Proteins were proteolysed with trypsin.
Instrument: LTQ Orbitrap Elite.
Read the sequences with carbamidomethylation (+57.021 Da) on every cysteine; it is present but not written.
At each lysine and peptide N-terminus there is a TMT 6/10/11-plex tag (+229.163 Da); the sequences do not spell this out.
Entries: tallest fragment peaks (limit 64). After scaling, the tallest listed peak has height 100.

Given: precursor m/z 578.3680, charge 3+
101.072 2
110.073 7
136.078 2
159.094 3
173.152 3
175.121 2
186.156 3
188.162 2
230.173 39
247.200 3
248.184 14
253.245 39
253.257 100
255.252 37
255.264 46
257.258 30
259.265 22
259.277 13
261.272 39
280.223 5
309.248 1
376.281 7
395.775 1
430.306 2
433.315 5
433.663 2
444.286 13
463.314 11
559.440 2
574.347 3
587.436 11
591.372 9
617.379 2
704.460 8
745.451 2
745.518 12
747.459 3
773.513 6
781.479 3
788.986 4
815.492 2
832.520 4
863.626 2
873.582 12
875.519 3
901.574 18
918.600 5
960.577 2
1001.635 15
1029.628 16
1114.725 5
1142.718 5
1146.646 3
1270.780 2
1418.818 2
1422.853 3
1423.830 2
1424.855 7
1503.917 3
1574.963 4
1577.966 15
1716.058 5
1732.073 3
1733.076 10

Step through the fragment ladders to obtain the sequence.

The precursor ion at m/z 578.3680 carries charge 3+, so its neutral mass is 1732.082 Da.

y ladder, read from the C-terminal end, beginning with water plus a proton (19.018):
y1 376.281: +357.263 = K(+229.16)
y2 463.314: +87.033 = S
y3 591.372: +128.058 = Q
y4 704.460: +113.088 = L/I
y5 832.520: +128.060 = Q
y6 960.577: +128.057 = Q
y7 1146.646: +186.069 = W
Beyond the last y ion, up to the whole peptide (MH+): 586.44 = K(+229.16) with the terminal +229.16

b series from the N-terminal end, starting value H+ (1.007):
b1 587.436: +586.429 = K(+229.16) with the terminal +229.16
b2 773.513: +186.077 = W
b3 901.574: +128.061 = Q
b4 1029.628: +128.054 = Q
b5 1142.718: +113.090 = L/I
b6 1270.780: +128.062 = Q
From the final b ion to the full peptide (MH+, water subtracted): 444.30 = possibly K(+229.16) + S

Matched to KWQQLQSK, 1732.060 Da calc. The steps do not tell L from I, so the letters chosen there are not shown by the ladders.

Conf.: 0.90
Fragment assignments: y1 at 376.281; y2 at 463.314; y3 at 591.372; y4 at 704.460; y5 at 832.520; y6 at 960.577; y7 at 1146.646; b1 at 587.436; b2 at 773.513; b3 at 901.574; b4 at 1029.628; b5 at 1142.718; b6 at 1270.780; y3-NH3 at 574.347; y5-NH3 at 815.492; a1 at 559.440; a2 at 745.518; a3 at 873.582; a4 at 1001.635; a5 at 1114.725; prec at 1733.076; Q immonium at 101.072; W immonium at 159.094; intact tag at 230.173